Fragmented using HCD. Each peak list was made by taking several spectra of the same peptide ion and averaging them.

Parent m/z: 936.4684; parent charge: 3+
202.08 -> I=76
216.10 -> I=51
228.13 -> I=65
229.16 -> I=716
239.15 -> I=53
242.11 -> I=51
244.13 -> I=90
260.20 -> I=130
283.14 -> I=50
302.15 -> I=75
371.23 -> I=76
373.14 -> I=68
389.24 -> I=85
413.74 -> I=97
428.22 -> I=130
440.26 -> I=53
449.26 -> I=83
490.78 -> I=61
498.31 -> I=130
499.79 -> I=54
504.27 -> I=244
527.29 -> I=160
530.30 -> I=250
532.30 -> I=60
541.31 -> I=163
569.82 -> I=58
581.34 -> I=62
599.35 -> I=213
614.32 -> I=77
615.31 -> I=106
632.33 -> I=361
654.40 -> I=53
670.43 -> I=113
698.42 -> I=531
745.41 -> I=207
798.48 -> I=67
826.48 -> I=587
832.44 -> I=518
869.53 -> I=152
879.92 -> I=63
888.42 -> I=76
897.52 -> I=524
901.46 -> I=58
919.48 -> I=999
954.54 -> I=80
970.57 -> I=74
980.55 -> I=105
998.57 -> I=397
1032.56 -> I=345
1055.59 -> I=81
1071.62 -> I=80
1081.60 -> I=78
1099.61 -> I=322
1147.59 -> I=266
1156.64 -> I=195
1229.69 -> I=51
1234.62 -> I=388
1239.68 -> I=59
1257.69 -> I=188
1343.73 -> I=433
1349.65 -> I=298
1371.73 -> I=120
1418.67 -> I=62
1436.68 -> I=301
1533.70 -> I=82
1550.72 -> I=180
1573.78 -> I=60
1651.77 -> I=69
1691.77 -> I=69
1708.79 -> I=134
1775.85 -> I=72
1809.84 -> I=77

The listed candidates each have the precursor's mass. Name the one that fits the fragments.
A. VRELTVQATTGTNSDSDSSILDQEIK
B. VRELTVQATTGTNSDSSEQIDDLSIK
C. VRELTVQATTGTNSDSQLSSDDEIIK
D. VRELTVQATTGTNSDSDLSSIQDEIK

Pick D, VRELTVQATTGTNSDSDLSSIQDEIK. Number of matched b and y ions: 29 for A, 23 for B, 23 for C and 32 for D.

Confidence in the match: firm
Peak labels: y8 (919.48); b7 (826.48); b6 (698.42); b8 (897.52); y7 (832.44); a13 (1343.73); b9 (998.57); y11 (1234.62); y5 (632.33); y9 (1032.56); b10 (1099.61); y13 (1436.68); y12 (1349.65); y10 (1147.59); y4 (504.27); b5 (599.35); y6 (745.41); b11 (1156.64); b12 (1257.69); y14 (1550.72); b10-H2O++ (541.31); a8 (869.53); y16 (1708.79); b4 (498.31); y2 (260.20); b13 (1371.73); a6 (670.43); y5-NH3 (615.31); b9-H2O (980.55); b7++ (413.74); y3 (389.24); b8++ (449.26); y14-NH3 (1533.70); a10 (1071.62); b10-H2O (1081.60); y5-H2O (614.32); y17 (1809.84); b17++ (888.42); y3-H2O (371.23); int NS (202.08); a9 (970.57); b17 (1775.85); y16-NH3 (1691.77); y15 (1651.77); int QDE (373.14); a7 (798.48); int VQ (228.13); b17-NH3++ (879.92); b5-H2O (581.34); y13-H2O (1418.67); b9-H2O++ (490.78); b15 (1573.78); b12-H2O (1239.68); y8-H2O (901.46); b11-H2O++ (569.82); b9++ (499.79); b8-H2O++ (440.26); b2-NH3 (239.15); int TN (216.10); a12 (1229.69)